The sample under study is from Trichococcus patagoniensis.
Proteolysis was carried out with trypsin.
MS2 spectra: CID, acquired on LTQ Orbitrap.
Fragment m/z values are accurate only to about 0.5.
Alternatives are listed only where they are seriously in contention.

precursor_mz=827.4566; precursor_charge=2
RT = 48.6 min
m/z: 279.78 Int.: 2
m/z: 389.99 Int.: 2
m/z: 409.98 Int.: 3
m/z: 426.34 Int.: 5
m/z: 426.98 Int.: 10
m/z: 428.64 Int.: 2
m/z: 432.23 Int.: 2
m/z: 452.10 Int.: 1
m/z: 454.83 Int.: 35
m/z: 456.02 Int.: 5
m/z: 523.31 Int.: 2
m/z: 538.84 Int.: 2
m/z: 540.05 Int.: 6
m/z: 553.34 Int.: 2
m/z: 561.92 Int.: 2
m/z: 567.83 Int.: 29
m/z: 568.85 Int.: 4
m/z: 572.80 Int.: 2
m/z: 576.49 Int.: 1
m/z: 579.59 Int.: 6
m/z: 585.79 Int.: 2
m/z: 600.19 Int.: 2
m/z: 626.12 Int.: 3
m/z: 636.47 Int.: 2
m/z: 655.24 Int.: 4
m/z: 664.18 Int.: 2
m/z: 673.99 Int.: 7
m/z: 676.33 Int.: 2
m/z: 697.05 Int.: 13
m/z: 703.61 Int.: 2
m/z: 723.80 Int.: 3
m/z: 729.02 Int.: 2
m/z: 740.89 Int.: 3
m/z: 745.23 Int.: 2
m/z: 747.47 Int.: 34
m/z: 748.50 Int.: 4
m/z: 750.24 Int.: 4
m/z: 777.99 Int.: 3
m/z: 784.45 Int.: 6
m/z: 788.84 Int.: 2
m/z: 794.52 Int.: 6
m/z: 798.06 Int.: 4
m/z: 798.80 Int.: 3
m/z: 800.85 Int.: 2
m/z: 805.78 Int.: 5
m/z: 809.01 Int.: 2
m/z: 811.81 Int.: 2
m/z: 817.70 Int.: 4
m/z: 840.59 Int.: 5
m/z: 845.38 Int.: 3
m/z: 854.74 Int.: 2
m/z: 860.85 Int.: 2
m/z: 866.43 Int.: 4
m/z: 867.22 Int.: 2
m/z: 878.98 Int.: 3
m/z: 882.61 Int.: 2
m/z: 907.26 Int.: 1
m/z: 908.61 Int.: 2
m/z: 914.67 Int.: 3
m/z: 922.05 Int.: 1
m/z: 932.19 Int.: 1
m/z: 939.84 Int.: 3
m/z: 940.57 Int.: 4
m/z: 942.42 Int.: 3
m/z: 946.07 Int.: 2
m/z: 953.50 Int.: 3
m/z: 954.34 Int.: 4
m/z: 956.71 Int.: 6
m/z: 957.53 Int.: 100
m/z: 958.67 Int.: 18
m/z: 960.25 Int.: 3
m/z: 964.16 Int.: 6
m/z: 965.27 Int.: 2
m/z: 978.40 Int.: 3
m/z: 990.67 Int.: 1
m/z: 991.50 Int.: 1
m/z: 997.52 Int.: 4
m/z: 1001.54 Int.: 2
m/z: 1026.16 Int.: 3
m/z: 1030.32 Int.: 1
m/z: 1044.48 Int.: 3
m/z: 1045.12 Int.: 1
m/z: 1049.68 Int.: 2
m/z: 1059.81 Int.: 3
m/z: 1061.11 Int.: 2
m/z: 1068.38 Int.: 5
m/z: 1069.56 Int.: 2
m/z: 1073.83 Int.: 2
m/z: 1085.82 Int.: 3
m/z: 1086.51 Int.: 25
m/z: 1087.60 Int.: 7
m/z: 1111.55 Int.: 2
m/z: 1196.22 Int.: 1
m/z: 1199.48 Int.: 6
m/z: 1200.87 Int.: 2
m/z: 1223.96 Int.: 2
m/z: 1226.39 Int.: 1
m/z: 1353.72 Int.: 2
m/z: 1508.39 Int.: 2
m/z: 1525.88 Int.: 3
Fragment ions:
747.47  y6
957.53  y8
1086.51  y9
1199.48  y10
673.99  y11++
454.83  b4
697.05  b6
794.52  b7
426.98  a4
456.02  b4 iso1
748.50  y6 iso1
958.67  y8 iso1
1087.60  y9 iso1
Call: [Gln->pyro-Glu]-QPVFLEPLPAFERK (99%)
PTMs: cyclisation to pyroglutamate on the N-terminus
Chemical formula: C80H120N18O20
Calculated monoisotopic mass: 1652.8926 Da
Precursor error: +3.6 ppm
Intensity explained: 51%
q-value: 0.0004
Protein: RNA-binding protein KhpB (khpB, A0A2T5IIM1)
Species: Trichococcus patagoniensis
Observed mass: 1652.899 Da
Order not fixed by the main ion series: Q1-V3, P9-K14